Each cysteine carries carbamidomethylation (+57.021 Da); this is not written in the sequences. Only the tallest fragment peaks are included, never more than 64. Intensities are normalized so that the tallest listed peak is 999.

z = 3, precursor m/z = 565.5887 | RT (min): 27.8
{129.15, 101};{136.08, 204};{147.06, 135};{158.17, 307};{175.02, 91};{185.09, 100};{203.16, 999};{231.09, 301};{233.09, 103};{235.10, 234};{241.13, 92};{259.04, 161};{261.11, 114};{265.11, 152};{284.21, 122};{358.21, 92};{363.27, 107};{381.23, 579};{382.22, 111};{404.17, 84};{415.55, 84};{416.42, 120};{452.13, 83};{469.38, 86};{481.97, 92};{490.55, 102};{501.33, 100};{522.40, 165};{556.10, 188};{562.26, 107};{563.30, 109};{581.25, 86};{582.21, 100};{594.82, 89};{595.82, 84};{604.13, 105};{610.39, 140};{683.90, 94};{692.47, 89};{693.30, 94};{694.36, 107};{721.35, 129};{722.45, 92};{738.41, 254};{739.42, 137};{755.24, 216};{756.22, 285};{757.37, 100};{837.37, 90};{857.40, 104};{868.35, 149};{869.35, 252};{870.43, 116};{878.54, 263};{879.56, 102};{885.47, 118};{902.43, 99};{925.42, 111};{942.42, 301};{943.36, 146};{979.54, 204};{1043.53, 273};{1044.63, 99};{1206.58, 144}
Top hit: MVEEYTGM(+15.99)QTQPHK (confidence 99%)
Mods: oxidation on M8; Monoisotopic mass: 1693.7440 Da; Precursor mass error: +0.2 ppm; Intensity explained: 46%; Backbone bonds with an ion: 10 of 13; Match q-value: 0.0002; Neutral mass: 1693.744 Da; Order not fixed by the main ion series: M1-V2, T10-Q11
Peak annotations: y1-H2O (129.15); Y immonium (136.08); y1 (147.06); a2 (203.16); b2 (231.09); y2 (284.21); y3 (381.23); y3 isotope (382.22); y9++ (522.40); y10++ (604.13); y5 (610.39); y6-NH3 (721.35); y6 (738.41); y6 isotope (739.42); y7 (885.47); y8-NH3 (925.42); y8 (942.42); y8 isotope (943.36); y9 (1043.53); y9 isotope (1044.63); y10 (1206.58)

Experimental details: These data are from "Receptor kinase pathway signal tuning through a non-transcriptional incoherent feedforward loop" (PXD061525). Sampled organism(s): Arabidopsis thaliana. Sample conditions: treatment: CLE45 peptide; material: roots; dose: 20 nM; time: 3 h treatment; extract: anti-GFP immunoprecipitate, gel lane 15-250 kDa. Peptides were generated by digestion with trypsin. The mass spectrometer used for acquisition was Orbitrap Fusion. Fragments were measured at unit resolution, so match them within 0.5 m/z.